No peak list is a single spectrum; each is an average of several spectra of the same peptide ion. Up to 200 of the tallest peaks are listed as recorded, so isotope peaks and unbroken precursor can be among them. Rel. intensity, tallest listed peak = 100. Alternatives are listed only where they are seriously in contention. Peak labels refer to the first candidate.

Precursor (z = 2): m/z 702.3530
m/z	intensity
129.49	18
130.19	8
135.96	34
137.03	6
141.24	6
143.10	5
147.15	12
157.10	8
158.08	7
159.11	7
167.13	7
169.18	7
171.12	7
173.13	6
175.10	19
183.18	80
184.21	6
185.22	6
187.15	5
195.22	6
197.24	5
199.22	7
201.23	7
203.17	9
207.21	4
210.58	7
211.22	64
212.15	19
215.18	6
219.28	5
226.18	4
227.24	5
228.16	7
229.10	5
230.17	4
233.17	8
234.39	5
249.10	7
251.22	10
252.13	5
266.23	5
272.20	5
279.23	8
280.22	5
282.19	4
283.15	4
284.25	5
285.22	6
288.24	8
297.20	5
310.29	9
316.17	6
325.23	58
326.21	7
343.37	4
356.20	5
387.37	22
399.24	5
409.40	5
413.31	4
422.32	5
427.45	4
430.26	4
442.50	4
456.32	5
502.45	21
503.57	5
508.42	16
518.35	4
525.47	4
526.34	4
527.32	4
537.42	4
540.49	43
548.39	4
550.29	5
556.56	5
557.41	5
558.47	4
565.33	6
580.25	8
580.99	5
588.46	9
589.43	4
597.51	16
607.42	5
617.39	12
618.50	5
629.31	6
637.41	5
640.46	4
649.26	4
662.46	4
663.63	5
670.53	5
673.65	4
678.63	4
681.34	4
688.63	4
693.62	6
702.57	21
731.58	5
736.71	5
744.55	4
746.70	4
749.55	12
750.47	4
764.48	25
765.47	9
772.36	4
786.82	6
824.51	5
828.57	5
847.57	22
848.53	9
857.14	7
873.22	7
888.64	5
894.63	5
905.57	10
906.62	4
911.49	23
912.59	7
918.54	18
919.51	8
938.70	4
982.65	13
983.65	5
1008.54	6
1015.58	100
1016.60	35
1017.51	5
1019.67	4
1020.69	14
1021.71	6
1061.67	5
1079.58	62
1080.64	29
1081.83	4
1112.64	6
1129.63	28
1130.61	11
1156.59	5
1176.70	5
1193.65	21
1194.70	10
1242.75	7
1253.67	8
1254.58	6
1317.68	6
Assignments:
| m/z | ion |
|---|---|
| 175.10 | y1 |
| 183.18 | a2 |
| 211.22 | b2 |
| 288.24 | y2 |
| 297.20 | a3 |
| 325.23 | b3 |
| 387.37 | y3 |
| 422.32 | b4 |
| 502.45 | y4 |
| 503.57 | y4 isotope |
| 540.49 | y9(2+) |
| 588.46 | y10-18(2+) |
| 597.51 | y10(2+) |
| 617.39 | y5 |
| 618.50 | y5 isotope |
| 640.46 | b6 |
| 764.48 | y6 |
| 765.47 | y6 isotope |
| 911.49 | y7 |
| 912.59 | y7 isotope |
| 982.65 | y8 |
| 983.65 | y8 isotope |
| 1079.58 | y9 |
| 1080.64 | y9 isotope |
| 1193.65 | y10 |
| 1194.70 | y10 isotope |
Match: PLNPAM(ox)FDDVLR (prob. 0.99)
Molecular formula: C62H98N16O19S; Theoretical neutral mass: 1402.6915 Da; Intensity explained: 37%; Order not shown by the fragments: P1-L2

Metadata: Derived from Zea mays. The fragmentation method was HCD. MS2 resolution: low (0.5 m/z tolerance).